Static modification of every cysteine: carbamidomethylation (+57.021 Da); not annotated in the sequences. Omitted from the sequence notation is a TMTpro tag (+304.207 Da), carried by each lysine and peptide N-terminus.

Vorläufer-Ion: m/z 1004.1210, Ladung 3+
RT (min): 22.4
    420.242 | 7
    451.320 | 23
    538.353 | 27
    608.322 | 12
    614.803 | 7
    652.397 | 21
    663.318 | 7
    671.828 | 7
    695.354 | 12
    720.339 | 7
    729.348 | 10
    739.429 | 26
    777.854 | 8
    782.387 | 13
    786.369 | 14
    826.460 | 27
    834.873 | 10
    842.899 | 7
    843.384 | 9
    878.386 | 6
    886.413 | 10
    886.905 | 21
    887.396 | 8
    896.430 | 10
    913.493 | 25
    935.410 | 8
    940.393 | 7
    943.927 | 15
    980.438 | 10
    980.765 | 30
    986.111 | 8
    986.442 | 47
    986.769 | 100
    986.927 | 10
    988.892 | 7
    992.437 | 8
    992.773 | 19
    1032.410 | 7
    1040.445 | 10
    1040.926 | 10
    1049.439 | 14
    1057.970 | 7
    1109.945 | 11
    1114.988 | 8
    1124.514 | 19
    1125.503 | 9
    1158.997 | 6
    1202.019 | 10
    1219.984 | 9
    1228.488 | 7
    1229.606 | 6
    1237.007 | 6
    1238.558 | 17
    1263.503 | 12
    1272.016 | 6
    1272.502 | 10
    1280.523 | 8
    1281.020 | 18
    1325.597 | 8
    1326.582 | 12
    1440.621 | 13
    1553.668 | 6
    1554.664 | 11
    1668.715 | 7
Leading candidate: DTSSSNNNNSN(+0.98)NNNNNSSSSNSK (0.60) or DTSSSNNNNSNN(+0.98)NNNNSSSSNSK (0.10) or DTSSSNNNNSNNNNN(+0.98)NSSSSNSK (0.05) or DTSSSNNNNSNNN(+0.98)NNNSSSSNSK (0.05) or anything else (0.20)
Precursor neutral mass: 3009.341 Da
Interpreted peaks, taking the likeliest candidate: 538.35 is y2; 826.46 is y5; 739.43 is y4; 913.49 is y6; 451.32 is y1; 886.91 is y14²⁺; 652.40 is y3; 1124.51 is b8; 1238.56 is b9; 943.93 is y15²⁺; 782.39 is b5; 1440.62 is b11; 608.32 is b3; 695.35 is b4; 1554.66 is b12; 834.87 is y13-NH3²⁺; 896.43 is b6; 1202.02 is y20²⁺; 843.38 is y13²⁺; 992.44 is y16-NH3²⁺; 1325.60 is b10; 1114.99 is y18²⁺; 935.41 is y15-NH3²⁺; 720.34 is y11-NH3²⁺; 1668.72 is b13; 1057.97 is y17²⁺; 420.24 is b1; 671.83 is y10²⁺; 614.80 is y9²⁺; 663.32 is y10-NH3²⁺; 878.39 is y14-NH3²⁺

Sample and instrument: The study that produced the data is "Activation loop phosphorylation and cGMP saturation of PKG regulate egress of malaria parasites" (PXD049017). The sample material stems from Plasmodium falciparum 3D7. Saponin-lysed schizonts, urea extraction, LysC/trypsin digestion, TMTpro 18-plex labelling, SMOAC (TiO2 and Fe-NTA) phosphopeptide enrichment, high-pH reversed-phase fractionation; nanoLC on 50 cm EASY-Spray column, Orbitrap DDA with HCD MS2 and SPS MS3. Sample conditions: strain: 3D7; material: schizonts; treatment: compound 2 for 2 h then washout for 15 min; extract: phosphopeptides (SMOAC TiO2 and Fe-NTA), high pH reversed-phase fraction; tmt mix: PKG-GFP control, pkg T695A and pkg T695E lines (rapamycin treated), 3 biological x 2 technical replicates; fraction: 4. Peptides were generated by digestion with trypsin. Instrument used: Orbitrap Eclipse. Fragmentation used: CID.